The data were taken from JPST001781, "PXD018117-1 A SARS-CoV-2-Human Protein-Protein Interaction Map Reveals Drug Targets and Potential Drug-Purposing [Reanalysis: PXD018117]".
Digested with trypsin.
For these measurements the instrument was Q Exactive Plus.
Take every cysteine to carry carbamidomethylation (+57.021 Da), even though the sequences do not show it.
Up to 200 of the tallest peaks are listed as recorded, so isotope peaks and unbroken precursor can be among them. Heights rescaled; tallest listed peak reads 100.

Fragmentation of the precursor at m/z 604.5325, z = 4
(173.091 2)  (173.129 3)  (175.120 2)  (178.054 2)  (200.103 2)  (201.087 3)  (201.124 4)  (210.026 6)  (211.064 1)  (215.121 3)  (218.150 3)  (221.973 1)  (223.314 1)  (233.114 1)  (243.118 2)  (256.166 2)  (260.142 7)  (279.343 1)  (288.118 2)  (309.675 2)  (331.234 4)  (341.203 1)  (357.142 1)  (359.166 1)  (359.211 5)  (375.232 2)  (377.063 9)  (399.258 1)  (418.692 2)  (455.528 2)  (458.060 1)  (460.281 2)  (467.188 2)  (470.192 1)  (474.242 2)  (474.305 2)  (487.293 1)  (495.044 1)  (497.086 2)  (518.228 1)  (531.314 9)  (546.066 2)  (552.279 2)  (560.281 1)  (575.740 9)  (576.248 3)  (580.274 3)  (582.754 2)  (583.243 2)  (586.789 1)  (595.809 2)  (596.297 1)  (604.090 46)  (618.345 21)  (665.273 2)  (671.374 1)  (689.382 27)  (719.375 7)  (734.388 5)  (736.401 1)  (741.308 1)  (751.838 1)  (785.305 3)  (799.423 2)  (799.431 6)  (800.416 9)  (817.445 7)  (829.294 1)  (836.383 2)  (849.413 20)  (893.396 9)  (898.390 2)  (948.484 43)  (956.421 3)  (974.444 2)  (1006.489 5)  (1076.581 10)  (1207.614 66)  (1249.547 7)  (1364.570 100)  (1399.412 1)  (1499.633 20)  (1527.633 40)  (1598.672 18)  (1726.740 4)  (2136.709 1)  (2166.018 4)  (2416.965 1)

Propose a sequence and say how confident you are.
AEEHISSSHGDVDYAQASAELAK
Confidence: confident, 99%
Other candidates: none found

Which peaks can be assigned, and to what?
218.150 (y(2)) | 331.234 (y(3)) | 460.281 (y(4)) | 531.314 (y(5)) | 618.345 (y(6)) | 309.675 (y(6)++) | 689.382 (y(7)) | 817.445 (y(8)) | 201.087 (b(2)) | 467.188 (b(4)) | 580.274 (b(5)) | 518.228 (b(10)++) | 575.740 (b(11)++) | 1249.547 (b(12)) | 1364.570 (b(13)) | 455.528 (b(13)+++) | 1527.633 (b(14)) | 1598.672 (b(15)) | 1726.740 (b(16)) | 201.124 (y(2)-NH3) | 671.374 (y(7)-H2O) | 799.431 (y(8)-H2O) | 800.416 (y(8)-NH3) | 173.091 (a(2)) | 552.279 (a(5)) | 1499.633 (a(14)) | 200.103 (AQ internal) | 288.118 (SAE internal) | 576.248 (b(11)++ 13C)

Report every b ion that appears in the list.
b2, b4, b5, b10, b11, b12, b13, b14, b15 and b16.

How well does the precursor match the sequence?
The theoretical m/z is 604.5319, which gives an error of +0.9 ppm.

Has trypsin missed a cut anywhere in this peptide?
Missed cleavages: none.

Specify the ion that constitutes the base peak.
The peak at m/z 1364.570 is b(13): the first 13 residues (AEEHISSSHGDVD), charge 1+.